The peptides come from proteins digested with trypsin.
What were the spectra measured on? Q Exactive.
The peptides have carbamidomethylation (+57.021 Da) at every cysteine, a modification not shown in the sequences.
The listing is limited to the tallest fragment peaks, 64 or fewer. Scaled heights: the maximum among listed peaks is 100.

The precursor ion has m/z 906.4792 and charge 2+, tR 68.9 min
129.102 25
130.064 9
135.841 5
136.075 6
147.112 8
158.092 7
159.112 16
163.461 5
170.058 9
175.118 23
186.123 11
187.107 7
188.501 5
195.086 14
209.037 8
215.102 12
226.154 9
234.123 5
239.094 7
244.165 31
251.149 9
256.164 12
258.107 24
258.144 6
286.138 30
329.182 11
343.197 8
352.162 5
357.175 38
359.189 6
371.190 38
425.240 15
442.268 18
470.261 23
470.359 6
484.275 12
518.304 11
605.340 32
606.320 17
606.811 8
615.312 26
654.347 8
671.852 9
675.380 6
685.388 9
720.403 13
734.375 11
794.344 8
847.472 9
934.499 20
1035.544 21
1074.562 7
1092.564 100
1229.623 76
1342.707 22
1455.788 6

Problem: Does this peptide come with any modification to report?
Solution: No, none.

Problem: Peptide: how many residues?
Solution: Residues: 17.

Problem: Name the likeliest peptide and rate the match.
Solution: VDAALLHGTSLESPVFR (confidence 99%)

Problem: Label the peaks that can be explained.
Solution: 175.12 = y1+; 518.30 = y4+; 605.34 = y5+; 734.38 = y6+; 847.47 = y7+; 934.50 = y8+; 1035.54 = y9+; 1092.56 = y10+; 1229.62 = y11+; 615.31 = y11++; 1342.71 = y12+; 671.85 = y12++; 1455.79 = y13+; 215.10 = b2+; 286.14 = b3+; 357.18 = b4+; 470.26 = b5+; 720.40 = b7+; 158.09 = y1-NH3+; 1074.56 = y10-H2O+; 606.32 = y11-H2O++; 606.81 = y11-NH3++; 187.11 = a2+; 258.14 = a3+; 329.18 = a4+; 195.09 = int HG; 251.15 = int LH; 256.16 = int AAL; 258.11 = int DAA; 359.19 = int GTSL; 371.19 = int DAAL

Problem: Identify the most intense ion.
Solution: Peak m/z 1092.564 -> y10+: the last 10 residues (GTSLESPVFR), charge 1+.